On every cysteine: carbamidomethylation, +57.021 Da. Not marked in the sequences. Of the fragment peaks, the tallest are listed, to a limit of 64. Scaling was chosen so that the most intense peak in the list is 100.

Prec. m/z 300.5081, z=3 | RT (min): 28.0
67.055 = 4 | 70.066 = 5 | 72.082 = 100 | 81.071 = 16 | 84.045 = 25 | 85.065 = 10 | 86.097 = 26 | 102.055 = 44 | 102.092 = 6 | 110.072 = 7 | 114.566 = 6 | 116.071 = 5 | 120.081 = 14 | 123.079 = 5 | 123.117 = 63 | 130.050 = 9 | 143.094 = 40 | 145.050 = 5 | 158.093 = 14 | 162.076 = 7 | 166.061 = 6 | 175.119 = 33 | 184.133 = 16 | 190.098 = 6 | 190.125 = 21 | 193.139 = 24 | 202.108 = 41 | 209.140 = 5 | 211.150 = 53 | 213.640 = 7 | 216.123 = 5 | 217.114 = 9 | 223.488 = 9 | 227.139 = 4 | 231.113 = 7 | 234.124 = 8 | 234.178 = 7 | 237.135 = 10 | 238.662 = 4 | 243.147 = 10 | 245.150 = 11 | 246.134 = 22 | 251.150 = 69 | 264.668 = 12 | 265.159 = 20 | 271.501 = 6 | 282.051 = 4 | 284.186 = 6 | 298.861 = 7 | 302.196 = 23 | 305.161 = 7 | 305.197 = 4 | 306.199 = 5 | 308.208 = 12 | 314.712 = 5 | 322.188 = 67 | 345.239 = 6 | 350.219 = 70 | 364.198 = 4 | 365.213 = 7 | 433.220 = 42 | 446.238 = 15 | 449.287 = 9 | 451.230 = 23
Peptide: LHVVEFR (confidence 99%)
Precursor mass error: -0.0 ppm | Bond coverage: 5 of 6 | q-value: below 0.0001 | From protein: NAD-reducing hydrogenase HoxS subunit beta (hoxH, P22320) | Neutral mass: 898.502 Da | Order not fixed by the main ion series: L1-H2
What each peak is: {"72.082": "immonium V", "84.045": "immonium E-H2O", "86.097": "immonium L/I", "102.055": "immonium E", "110.072": "immonium H", "120.081": "immonium F", "158.093": "y1-NH3", "175.119": "y1", "209.140": "internal HV-CO", "217.114": "y3-H2O 2+", "237.135": "internal HV", "251.150": "b2", "305.161": "y2-NH3", "322.188": "y2", "350.219": "b3", "433.220": "y3-H2O", "449.287": "b4", "451.230": "y3"}

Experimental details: Species: Cupriavidus necator H16. Experimental condition: strain: H16 (DSM 428); genome: GCA_000009285.2; material: whole cells; setting: chemostat steady state; medium: minimal medium, ammonium limitation (fructose carbon source); dilution rate: 0.20 per hour. The protease here was trypsin. The fragmentation method was HCD, and the measurements were made on Q Exactive HF.